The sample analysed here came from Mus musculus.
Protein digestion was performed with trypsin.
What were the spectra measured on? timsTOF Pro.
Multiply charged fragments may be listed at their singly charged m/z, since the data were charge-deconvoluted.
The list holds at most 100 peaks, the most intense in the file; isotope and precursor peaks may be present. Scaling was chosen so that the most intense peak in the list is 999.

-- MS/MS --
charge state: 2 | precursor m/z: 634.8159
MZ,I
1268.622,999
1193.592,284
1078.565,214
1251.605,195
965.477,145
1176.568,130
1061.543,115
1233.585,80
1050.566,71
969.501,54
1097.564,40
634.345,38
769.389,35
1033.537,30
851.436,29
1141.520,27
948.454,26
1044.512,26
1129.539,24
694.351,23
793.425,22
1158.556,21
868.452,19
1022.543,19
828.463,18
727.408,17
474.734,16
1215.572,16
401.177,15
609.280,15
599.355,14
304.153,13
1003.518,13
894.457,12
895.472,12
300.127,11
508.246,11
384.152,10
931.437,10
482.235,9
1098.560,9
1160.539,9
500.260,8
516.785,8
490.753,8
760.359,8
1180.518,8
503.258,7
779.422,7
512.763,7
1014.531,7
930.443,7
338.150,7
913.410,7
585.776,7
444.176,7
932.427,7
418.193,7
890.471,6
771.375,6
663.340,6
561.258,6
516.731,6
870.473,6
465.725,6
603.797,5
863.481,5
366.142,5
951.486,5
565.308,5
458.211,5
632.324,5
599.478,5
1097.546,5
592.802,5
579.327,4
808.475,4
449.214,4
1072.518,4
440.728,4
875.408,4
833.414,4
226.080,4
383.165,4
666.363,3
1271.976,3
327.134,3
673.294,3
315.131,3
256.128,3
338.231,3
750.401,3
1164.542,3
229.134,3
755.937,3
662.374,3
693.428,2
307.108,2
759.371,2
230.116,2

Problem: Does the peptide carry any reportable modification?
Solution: Yes. Modification list: hydroxyisobutyrylation on K7.

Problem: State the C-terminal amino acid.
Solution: G (glycine).

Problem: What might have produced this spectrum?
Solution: GNQTVHK[+86.0368]NLDG (90%)

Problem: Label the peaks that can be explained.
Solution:
  1268.62 parent
  1193.59 b10
  1078.57 b9
  965.48 b8
  1176.57 b10-NH3
  1061.54 b9-NH3
  1050.57 a9
  969.50 y8
  1097.56 y9
  769.39 y6
  851.44 b7
  948.45 b8-NH3
  868.45 y7
  474.73 b8-NH3++
  401.18 b4
  304.15 y3
  300.13 b3
  384.15 b4-NH3
  482.24 b5-H2O
  1098.56 y9 isotope
  418.19 y4
  951.49 y8-H2O
  565.31 internal VHK[+86.0368]N
  632.32 y5
  579.33 internal HK[+86.0368]NL
  833.41 b7-H2O
  383.17 b4-H2O
  230.12 internal QT

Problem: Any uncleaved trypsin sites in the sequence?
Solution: Zero missed sites.

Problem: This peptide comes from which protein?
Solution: Glutaminase kidney isoform, mitochondrial (Gls, D3Z7P3), residues 662 to 672.